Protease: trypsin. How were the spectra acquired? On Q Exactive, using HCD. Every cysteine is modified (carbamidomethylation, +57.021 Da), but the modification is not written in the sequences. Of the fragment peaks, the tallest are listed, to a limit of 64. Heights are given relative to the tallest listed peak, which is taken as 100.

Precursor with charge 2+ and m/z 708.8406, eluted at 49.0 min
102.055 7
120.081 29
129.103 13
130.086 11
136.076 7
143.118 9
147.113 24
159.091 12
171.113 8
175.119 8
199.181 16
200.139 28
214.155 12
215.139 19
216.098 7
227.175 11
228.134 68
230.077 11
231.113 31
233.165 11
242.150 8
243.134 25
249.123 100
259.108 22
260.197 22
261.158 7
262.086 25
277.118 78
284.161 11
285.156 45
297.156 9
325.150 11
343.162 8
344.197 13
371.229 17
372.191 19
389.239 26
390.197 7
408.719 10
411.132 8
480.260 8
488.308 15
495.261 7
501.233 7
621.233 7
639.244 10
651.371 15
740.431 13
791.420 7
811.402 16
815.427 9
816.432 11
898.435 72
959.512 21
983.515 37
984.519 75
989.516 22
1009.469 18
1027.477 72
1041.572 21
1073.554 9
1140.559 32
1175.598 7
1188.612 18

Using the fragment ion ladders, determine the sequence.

The precursor is at m/z 708.8406, its charge is 2+, and its neutral mass is 1415.667 Da.

y-ion ladder, read starting at the C-terminus, from H2O plus a proton (19.018):
y1 147.113: +128.095 = K
y2 260.197: +113.084 = L/I
y3 389.239: +129.042 = E
y4 488.308: +99.069 = V
y5 651.371: +163.063 = Y
y6 811.402: +160.031 = C(+57.02)
y7 898.435: +87.033 = S
y8 1027.477: +129.042 = E
y9 1140.559: +113.082 = L/I
MH+ minus the last y ion: 276.11 = a gap (could be E + F, in either order)

Result: <gap 276.11>LESCYVELK, incomplete where a mass is shown. Each L may be isoleucine.

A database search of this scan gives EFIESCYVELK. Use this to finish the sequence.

The gap of 276.11 is EF, calculated 276.111.
The peptide's calculated mass is 1415.664 Da.

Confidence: 0.99
Annotated peaks:
102.055 a1+
120.081 F immonium
129.103 y1-H2O+
130.086 y1-NH3+
136.076 Y immonium
147.113 y1+
215.139 IE-CO internal
233.165 FI-CO internal
243.134 IE internal
249.123 a2+
259.108 b2-H2O+
260.197 y2+
261.158 FI internal
277.118 b2+
371.229 y3-H2O+
372.191 b3-H2O+
389.239 y3+
411.132 SCY internal
488.308 y4+
501.233 b4-H2O+
651.371 y5+
811.402 y6+
898.435 y7+
1009.469 y8-H2O+
1027.477 y8+
1140.559 y9+